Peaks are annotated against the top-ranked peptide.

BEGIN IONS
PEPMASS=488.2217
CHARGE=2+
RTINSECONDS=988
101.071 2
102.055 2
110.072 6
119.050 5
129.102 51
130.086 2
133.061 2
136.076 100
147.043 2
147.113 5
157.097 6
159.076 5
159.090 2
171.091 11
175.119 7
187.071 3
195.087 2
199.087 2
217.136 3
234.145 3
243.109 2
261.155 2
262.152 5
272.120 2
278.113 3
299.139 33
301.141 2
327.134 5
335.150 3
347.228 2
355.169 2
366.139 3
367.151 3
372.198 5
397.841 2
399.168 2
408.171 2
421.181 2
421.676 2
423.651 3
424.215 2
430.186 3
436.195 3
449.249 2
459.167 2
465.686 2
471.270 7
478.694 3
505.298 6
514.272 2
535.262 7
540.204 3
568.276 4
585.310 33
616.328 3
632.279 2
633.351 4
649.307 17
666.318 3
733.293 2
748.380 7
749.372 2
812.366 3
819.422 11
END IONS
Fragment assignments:
136.076 imm(Y)
585.310 y5-CH4SO
299.139 a2
649.307 y5
175.119 y1
535.262 y4
327.134 b2
372.198 y3-CH4SO
436.195 y3
812.366 y6
278.113 int YN
632.279 y5-NH3
Peptide call: YYNVNM(ox)R [secure]
PTMs: oxidation on M6
Formula: C42H62N12O13S
Explained intensity: 49%
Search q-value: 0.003
From protein: Proteoglycan 4 isoform X1 (LOC106584136, A0A1S3PA95)
Species: Salmo salar
Precursor neutral mass: 974.429 Da
Order taken from the database: N5-M6

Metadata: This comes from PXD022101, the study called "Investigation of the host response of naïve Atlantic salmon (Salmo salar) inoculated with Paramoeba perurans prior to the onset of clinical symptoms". Sample organism: Salmo salar. The protease here was trypsin. Instrument used: Q Exactive. Fragmentation used: HCD.